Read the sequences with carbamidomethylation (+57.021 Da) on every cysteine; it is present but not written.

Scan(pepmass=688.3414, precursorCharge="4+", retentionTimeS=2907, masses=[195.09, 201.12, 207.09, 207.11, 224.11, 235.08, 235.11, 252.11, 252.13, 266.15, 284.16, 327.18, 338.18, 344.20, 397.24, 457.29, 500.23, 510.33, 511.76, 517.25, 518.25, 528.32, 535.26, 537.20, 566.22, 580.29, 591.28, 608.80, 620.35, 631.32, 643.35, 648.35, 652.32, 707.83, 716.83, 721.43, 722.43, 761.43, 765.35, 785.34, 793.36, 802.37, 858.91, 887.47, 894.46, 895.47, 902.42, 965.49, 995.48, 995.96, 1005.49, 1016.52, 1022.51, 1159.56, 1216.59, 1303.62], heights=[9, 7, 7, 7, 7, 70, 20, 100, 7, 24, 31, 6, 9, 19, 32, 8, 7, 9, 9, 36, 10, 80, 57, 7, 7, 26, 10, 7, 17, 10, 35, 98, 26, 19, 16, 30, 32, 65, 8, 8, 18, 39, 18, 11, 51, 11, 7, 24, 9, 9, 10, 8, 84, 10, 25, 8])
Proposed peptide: NHPSVIIWSLGNESGHGANHDALYR[Label:13C(6)]
Match confidence: 0.99
Modified residues: a heavy SILAC label on R25; Error: -1.9 ppm; Source protein: Beta-galactosidase (lacZ, P00722); Location: 450-474; Measured neutral mass: 2749.336 Da
Fragment annotation: internal GH = 195.09 | internal SL = 201.12 | a2 = 224.11 | b2-NH3 = 235.08 | b2 = 252.11 | internal PSV-H2O = 266.15 | internal PSV = 284.16 | y2-NH3 = 327.18 | y2 = 344.20 | internal PSVI = 397.24 | y3 = 457.29 | internal PSVII = 510.33 | y9²⁺ = 511.76 | b5-H2O = 517.25 | b5-NH3 = 518.25 | y4 = 528.32 | b5 = 535.26 | y10²⁺ = 580.29 | y11²⁺ = 608.80 | a6 = 620.35 | b6-NH3 = 631.32 | y5 = 643.35 | b6 = 648.35 | y12²⁺ = 652.32 | y13-H2O²⁺ = 707.83 | y13²⁺ = 716.83 | b7 = 761.43 | b22³⁺ = 765.35 | y15-H2O²⁺ = 793.36 | y15²⁺ = 802.37 | y16²⁺ = 858.91 | y7 = 894.46 | y17²⁺ = 902.42 | y8 = 965.49 | y18²⁺ = 995.48 | y9-NH3 = 1005.49 | b9-H2O = 1016.52 | y9 = 1022.51 | y10 = 1159.56 | y11 = 1216.59 | y12 = 1303.62

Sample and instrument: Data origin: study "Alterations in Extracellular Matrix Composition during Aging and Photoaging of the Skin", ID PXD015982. Sample species: Homo sapiens. The sample: material: skin, inner arm (sun-protected). Protease for the digest: trypsin. The spectra were recorded on LTQ Orbitrap Velos.